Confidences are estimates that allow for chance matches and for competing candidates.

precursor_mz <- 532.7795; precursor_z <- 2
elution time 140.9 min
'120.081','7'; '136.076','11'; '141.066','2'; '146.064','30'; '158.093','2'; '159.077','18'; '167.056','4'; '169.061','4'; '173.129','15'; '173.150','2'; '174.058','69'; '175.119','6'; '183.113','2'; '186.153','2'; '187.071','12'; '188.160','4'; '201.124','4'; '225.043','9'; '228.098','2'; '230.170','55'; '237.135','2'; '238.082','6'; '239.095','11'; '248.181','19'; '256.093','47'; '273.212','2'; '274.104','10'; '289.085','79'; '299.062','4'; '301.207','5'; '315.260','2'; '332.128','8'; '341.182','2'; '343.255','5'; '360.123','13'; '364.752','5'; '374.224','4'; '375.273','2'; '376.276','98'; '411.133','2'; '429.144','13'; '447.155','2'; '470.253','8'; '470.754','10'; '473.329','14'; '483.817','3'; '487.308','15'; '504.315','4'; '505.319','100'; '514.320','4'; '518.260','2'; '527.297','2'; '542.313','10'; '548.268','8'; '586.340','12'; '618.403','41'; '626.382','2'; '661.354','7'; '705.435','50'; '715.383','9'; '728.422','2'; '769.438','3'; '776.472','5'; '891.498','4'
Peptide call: (ac)-MDASLEK(tmt) [99%]
Calculated monoisotopic mass: 1063.5423 Da
Mass error: +2.1 ppm
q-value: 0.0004
Order not fixed by the main ion series: none
Fragment assignments:
376.28  y1
505.32  y2
618.40  y3
705.44  y4
776.47  y5
891.50  y6
174.06  b1
289.09  b2
360.12  b3
447.16  b4
487.31  y2-H2O
429.14  b4-H2O
146.06  a1
332.13  a3
141.07  int AS-H2O
159.08  int AS
173.13  int SL-CO
183.11  int SL-H2O
187.07  int DA
201.12  int SL
256.09  int DAS-H2O
274.10  int DAS
230.17  whole tag

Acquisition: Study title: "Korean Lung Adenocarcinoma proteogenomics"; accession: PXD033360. Sample origin: Homo sapiens. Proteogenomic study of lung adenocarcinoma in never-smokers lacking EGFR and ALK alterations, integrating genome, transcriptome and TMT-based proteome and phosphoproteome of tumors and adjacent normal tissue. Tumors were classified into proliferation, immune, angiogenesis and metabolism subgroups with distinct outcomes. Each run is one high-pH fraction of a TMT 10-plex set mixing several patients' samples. Recorded for this sample: material: lung tissue; clinical group: never-smoker lung adenocarcinoma without EGFR or ALK alteration; extract: tryptic peptides, high-pH reversed-phase fraction, global proteome; fraction: 14. Peptides were produced with trypsin as the protease. Mass spectrometer: Q Exactive. Fragmentation method: HCD.